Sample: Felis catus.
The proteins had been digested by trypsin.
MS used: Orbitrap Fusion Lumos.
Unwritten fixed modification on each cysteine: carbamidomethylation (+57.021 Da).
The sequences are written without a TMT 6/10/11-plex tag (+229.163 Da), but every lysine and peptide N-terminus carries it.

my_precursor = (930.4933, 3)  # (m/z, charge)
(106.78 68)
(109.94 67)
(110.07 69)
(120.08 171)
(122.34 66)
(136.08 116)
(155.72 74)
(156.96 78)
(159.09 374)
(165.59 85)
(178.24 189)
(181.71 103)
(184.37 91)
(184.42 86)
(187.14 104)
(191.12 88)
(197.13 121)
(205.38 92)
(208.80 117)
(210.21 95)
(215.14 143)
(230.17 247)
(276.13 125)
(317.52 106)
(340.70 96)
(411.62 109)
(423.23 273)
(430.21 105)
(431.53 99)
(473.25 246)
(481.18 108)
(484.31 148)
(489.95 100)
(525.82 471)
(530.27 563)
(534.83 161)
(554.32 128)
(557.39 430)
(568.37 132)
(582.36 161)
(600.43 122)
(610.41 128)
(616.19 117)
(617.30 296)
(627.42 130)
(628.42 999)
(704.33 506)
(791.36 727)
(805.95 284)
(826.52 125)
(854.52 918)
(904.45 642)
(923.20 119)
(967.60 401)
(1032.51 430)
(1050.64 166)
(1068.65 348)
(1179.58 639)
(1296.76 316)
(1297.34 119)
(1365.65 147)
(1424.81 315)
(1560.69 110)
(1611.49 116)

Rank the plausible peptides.
#1 LLTAPELTLDQWFQLSSSGPNSR - 99%

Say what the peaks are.
| m/z | ion |
|---|---|
| 473.25 | y4 |
| 530.27 | y5 |
| 617.30 | y6 |
| 704.33 | y7 |
| 791.36 | y8 |
| 904.45 | y9 |
| 1032.51 | y10 |
| 1179.58 | y11 |
| 1365.65 | y12 |
| 557.39 | b3 |
| 628.42 | b4 |
| 854.52 | b6 |
| 967.60 | b7 |
| 1068.65 | b8 |
| 1296.76 | b10 |
| 1424.81 | b11 |
| 610.41 | b4-H2O |
| 1050.64 | b8-H2O |
| 600.43 | a4 |
| 826.52 | a6 |
| 187.14 | internal LT-CO |
| 197.13 | internal LT-H2O |
| 215.14 | internal LT |
| 276.13 | internal FQ |
| 554.32 | internal PELTL |
| 120.08 | Imm-F |
| 159.09 | Imm-W |
| 230.17 | tag ion |